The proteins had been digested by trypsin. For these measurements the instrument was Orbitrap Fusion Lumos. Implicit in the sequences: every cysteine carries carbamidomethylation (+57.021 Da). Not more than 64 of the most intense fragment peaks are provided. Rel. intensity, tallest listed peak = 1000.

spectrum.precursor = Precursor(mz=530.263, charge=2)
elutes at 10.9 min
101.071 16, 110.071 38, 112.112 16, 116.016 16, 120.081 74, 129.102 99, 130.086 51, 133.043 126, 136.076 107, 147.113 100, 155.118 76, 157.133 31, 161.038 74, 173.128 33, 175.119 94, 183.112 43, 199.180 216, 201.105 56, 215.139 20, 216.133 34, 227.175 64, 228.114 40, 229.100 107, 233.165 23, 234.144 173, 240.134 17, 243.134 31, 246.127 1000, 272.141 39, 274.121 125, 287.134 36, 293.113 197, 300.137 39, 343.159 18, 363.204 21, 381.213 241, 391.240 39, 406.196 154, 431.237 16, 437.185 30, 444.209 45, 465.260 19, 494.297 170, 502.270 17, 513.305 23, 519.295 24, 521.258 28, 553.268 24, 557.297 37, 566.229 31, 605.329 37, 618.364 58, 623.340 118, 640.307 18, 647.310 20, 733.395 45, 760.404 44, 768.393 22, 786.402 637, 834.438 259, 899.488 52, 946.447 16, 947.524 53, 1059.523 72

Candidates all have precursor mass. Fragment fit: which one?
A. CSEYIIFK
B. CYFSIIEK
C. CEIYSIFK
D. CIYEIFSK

D = CIYEIFSK. Matches among the b and y ions: 2 for A, 2 for B, 4 for C and 10 for D.

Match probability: 99%
Assigned peaks: 120.081 immonium F, 129.102 y_1-H2O, 130.086 y_1-NH3, 133.043 a_1, 136.076 immonium Y, 147.113 y_1, 215.139 int. EI-CO, 216.133 y_2-H2O, 234.144 y_2, 243.134 int. EI, 246.127 a_2, 274.121 b_2, 293.113 int. YE, 363.204 y_3-H2O, 381.213 y_3, 406.196 int. IYE, 437.185 b_3, 494.297 y_4, 521.258 precursor-H2O²⁺, 553.268 int. YEIF, 566.229 b_4, 605.329 y_5-H2O, 623.340 y_5, 768.393 y_6-H2O, 786.402 y_6, 899.488 y_7, 1059.523 precursor